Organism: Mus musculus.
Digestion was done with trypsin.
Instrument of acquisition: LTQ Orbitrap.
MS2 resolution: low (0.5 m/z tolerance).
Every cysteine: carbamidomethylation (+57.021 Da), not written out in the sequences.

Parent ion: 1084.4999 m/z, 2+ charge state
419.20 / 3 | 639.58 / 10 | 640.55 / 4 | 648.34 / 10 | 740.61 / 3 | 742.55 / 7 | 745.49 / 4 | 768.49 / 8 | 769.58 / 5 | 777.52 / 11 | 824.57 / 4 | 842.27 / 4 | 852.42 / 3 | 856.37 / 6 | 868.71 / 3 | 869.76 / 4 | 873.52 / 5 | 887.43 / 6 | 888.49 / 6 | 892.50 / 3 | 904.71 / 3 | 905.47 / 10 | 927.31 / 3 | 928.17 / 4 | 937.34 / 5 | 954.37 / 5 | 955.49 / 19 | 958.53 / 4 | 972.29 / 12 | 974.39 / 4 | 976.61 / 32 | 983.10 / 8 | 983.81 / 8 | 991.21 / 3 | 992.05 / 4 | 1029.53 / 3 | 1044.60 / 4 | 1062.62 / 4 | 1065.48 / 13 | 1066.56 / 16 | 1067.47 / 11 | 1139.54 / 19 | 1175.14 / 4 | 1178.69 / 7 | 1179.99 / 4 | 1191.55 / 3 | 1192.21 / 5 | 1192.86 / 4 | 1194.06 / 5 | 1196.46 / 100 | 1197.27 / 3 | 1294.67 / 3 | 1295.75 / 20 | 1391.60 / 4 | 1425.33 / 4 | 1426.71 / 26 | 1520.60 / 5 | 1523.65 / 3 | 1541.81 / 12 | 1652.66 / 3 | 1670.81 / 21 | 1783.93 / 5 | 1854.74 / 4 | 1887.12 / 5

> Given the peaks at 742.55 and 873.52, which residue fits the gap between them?
With a residue mass of 131.04, methionine (M) matches the gap of 130.97.

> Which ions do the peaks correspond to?
419.20 y3
648.34 y5
777.52 y6
905.47 y7
976.61 y8
1139.54 y9
1196.46 y10
1295.75 y11
1426.71 y12
1541.81 y13
1670.81 y14
1783.93 y15
892.50 y15(2+)
928.17 y16(2+)
992.05 y17(2+)
742.55 b7
873.52 b8
972.29 b9
1029.53 b10
1391.60 b13
1520.60 b14
887.43 y7-18
958.53 y8-18
1178.69 y10-18
639.58 y11-18(2+)
1523.65 y13-18
1652.66 y14-18
983.10 y17-18(2+)
856.37 b8-17
954.37 b9-18
955.49 b9-17
1197.27 y10 M+1

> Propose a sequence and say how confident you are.
NAQAIEDMVGYAQETQHEK[+6.0201]
Estimated probability: 99%